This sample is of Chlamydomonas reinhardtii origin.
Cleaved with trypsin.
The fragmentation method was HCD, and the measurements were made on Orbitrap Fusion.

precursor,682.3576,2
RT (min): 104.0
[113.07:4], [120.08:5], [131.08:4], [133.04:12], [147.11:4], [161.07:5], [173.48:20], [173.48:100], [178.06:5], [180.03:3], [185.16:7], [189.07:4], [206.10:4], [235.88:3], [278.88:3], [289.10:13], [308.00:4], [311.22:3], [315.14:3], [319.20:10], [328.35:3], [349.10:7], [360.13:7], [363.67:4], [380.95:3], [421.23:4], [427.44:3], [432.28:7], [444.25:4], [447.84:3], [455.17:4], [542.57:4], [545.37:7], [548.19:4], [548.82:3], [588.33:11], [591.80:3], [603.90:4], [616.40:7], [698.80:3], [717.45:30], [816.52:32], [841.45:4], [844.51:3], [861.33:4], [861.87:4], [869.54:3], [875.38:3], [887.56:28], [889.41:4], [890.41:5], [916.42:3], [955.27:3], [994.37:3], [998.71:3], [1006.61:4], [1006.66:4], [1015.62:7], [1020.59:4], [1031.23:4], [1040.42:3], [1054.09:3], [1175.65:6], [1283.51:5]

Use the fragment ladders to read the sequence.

A precursor at m/z 682.3576 with charge 2+ means a neutral mass of 1362.701 Da.

y ladder, starting at 19.018 for water plus a proton, read from the C-terminus:
y1 147.11: +128.09 = K
y3 319.20: +172.09 = a gap (could be A + T, in either order)
y4 432.28: +113.08 = L/I
y5 545.37: +113.09 = L/I
y6 616.40: +71.03 = A
y7 717.45: +101.05 = T
y8 816.52: +99.07 = V
y9 887.56: +71.04 = A
y10 1015.62: +128.06 = Q
y11 1175.65: +160.03 = C(+57.02)
What is left from the last y ion to MH+: 188.06 = a gap (could be G + M, in either order)

We read the b series from the N-terminus, starting from a proton (1.007):
b2 189.07: +188.06 = a gap (could be G + M, or S + T, in either order)
b3 349.10: +160.03 = C(+57.02)
b5 548.19: +199.09 = a gap (could be A + Q, in either order)

So far the sequence reads <gap 188.06>C(+57.02)QAVTALL<gap 172.09>K, with masses in place of the unread parts. Mass does not tell L from I, so L stands for either.

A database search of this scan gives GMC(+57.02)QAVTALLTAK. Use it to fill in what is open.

GM weighs 188.062, for the gap of 188.06.
TA weighs 172.085, for the gap of 172.09.
Total: 1362.700 Da calculated, 1362.701 Da from the precursor.

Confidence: 0.99
What each peak is: 147.11: y1 | 319.20: y3 | 432.28: y4 | 545.37: y5 | 616.40: y6 | 717.45: y7 | 816.52: y8 | 887.56: y9 | 1015.62: y10 | 1175.65: y11 | 588.33: y11(2+) | 189.07: b2 | 349.10: b3 | 548.19: b5 | 869.54: y9-18 | 161.07: a2 | 360.13: int C(+57.02)QA | 133.04: imm C(cam)